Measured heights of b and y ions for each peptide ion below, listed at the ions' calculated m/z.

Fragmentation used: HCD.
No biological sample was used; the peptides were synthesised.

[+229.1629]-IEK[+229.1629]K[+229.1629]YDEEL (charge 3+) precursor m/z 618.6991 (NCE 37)
• 132.10 111 [y1]
• 343.25 777 [b1]
• 415.28 222 [b3^2]
• 472.30 555 [b2]
• 593.91 111 [b4^2]
• 691.90 555 [y7^2]
• 732.96 333 [b6^2]
• 756.42 999 [y8^2]
• 797.48 222 [b7^2]
• 862.00 222 [b8^2]
• 1025.54 222 [y6]

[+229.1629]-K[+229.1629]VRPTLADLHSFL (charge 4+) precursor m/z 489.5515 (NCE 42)
• 132.10 20 [y1]
• 279.17 40 [y2]
• 294.22 20 [b1^2]
• 343.75 10 [b2^2]
• 385.27 10 [b6^3]
• 408.94 30 [b7^3]
• 421.80 20 [b3^2]
• 447.29 999 [b8^3]
• 484.98 80 [b9^3]
• 520.85 10 [b5^2]
• 577.39 20 [b6^2]
• 612.91 30 [b7^2]
• 670.43 759 [b8^2]
• 726.97 40 [b9^2]

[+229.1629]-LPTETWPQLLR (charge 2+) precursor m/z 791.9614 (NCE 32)
• 175.12 130 [y1]
• 288.20 20 [y2]
• 343.25 939 [b1]
• 401.29 10 [y3]
• 440.31 10 [b2]
• 541.35 20 [b3]
• 620.84 50 [y10^2]
• 626.40 90 [y5]
• 670.40 80 [b4]
• 771.45 100 [b5]
• 812.48 50 [y6]
• 913.53 110 [y7]
• 957.52 150 [b6]
• 1042.57 30 [y8]
• 1143.62 40 [y9]
• 1182.64 40 [b8]
• 1240.67 999 [y10]
• 1295.72 30 [b9]
• 1408.80 40 [b10]

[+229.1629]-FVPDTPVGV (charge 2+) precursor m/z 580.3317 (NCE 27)
• 118.09 30 [y1]
• 175.11 130 [y2]
• 371.23 350 [y4]
• 476.31 210 [b2]
• 688.39 180 [b4]
• 789.43 999 [b5]
• 985.56 180 [b7]

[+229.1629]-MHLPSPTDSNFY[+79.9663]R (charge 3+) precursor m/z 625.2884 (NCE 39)
• 175.12 320 [y1]
• 249.64 110 [b2^2]
• 306.18 100 [b3^2]
• 354.71 30 [b4^2]
• 361.21 330 [b1]
• 398.22 60 [b5^2]
• 418.15 50 [y2]
• 497.27 50 [b7^2]
• 498.27 999 [b2]
• 540.21 140 [y8^2]
• 565.22 60 [y3]
• 583.73 10 [y9^2]
• 611.35 470 [b3]
• 632.26 10 [y10^2]
• 679.26 60 [y4]
• 708.41 20 [b4]
• 766.29 230 [y5]
• 881.32 140 [y6]
• 982.37 130 [y7]
• 1079.42 100 [y8]
• 1166.45 30 [y9]
• 1263.50 20 [y10]

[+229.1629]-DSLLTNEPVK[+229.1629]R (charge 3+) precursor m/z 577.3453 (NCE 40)
• 175.12 490 [y1]
• 266.69 20 [y2^2]
• 345.20 330 [b1]
• 364.75 999 [y4^2]
• 429.27 40 [y5^2]
• 432.23 320 [b2]
• 486.30 50 [y6^2]
• 532.38 20 [y2]
• 536.82 100 [y7^2]
• 545.31 749 [b3]
• 593.36 80 [y8^2]
• 649.90 40 [y9^2]
• 658.40 410 [b4]
• 693.42 250 [y10^2]
• 728.50 190 [y4]
• 759.45 180 [b5]
• 857.54 20 [y5]
• 873.49 170 [b6]
• 971.58 50 [y6]
• 1002.53 140 [b7]
• 1072.63 110 [y7]
• 1185.72 40 [y8]

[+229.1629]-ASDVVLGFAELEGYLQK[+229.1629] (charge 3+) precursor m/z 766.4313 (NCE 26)
• 309.21 30 [y3^2]
• 376.28 669 [y1]
• 390.74 40 [y4^2]
• 483.78 60 [y6^2]
• 504.33 999 [y2]
• 540.32 60 [y7^2]
• 602.33 100 [b4]
• 617.42 629 [y3]
• 701.40 380 [b5]
• 742.40 50 [y11^2]
• 780.48 310 [y4]
• 814.49 430 [b6]
• 837.50 909 [y5]
• 871.51 430 [b7]
• 966.55 420 [y6]
• 1018.58 360 [b8]
• 1079.63 150 [y7]
• 1089.61 220 [b9]
• 1208.67 60 [y8]
• 1218.66 350 [b10]
• 1279.71 30 [y9]
• 1331.74 80 [b11]
• 1460.78 40 [b12]
• 1517.80 60 [b13]